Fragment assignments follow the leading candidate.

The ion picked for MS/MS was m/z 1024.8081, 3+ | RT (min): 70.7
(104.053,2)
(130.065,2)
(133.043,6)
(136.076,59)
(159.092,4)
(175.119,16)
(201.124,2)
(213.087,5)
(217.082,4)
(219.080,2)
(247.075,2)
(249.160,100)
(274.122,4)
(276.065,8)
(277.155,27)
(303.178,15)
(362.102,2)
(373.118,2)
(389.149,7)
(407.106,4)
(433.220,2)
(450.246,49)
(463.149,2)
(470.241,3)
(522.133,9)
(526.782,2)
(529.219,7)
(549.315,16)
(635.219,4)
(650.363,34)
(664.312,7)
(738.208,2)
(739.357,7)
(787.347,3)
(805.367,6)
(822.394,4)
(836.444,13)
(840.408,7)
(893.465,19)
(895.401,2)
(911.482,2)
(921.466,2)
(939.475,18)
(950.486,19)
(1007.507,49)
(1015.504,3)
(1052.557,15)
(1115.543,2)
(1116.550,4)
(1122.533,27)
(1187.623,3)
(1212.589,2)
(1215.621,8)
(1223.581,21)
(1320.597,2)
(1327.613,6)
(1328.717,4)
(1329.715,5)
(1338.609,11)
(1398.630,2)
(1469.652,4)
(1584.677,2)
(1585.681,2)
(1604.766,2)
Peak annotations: 104.053 (imm M), 133.043 (imm C(cam)), 136.076 (imm Y), 159.092 (imm W), 175.119 (y1), 201.124 (internal TV), 213.087 (internal PD), 217.082 (internal DT), 219.080 (internal DM-CO), 247.075 (internal DM), 249.160 (a2), 274.122 (internal LC[Carbamidomethyl]), 276.065 (internal DC[Carbamidomethyl]), 277.155 (b2), 303.178 (y2), 362.102 (internal DMD), 373.118 (internal PDC[Carbamidomethyl]), 389.149 (internal LC[Carbamidomethyl]D), 407.106 (internal C[Carbamidomethyl]DM), 433.220 (y3-NH3), 450.246 (y3), 463.149 (internal DMDT), 522.133 (internal C[Carbamidomethyl]DMD), 529.219 (internal PDC[Carbamidomethyl]R), 549.315 (y4), 650.363 (y5), 739.357 (internal PDC[Carbamidomethyl]RPL), 805.367 (b6), 836.444 (y6), 893.465 (y7), 950.486 (y8), 1007.507 (y9), 1015.504 (b8), 1116.550 (b9), 1122.533 (y10), 1187.623 (a10), 1215.621 (b10), 1223.581 (y11), 1320.597 (y12-H2O), 1338.609 (y12), 1398.630 (y24(2+)), 1469.652 (y13), 1584.677 (y14), 1585.681 (y14+i)
Candidates:
1. YLPDC[Carbamidomethyl]RPLTVLC[Carbamidomethyl]DMDTDGGGWTVFQR (99%)
Modified residues: carbamidomethylation on C5 and carbamidomethylation on C12; Molecular formula: C133H202N36O42S3; Monoisotopic mass: 3071.3939 Da; Precursor error: +2.8 ppm; Explained intensity: 86%; Observed mass: 3071.402 Da

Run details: The origin of the sample is Homo sapiens. Sample details: clinical group: histologically normal; time: adult; material: monocytes; extract: basic reversed-phase peptide fractionation; method: basic reversed-phase fractionation, LTQ Orbitrap Velos; fraction: 14. Note that fragmentation was by HCD.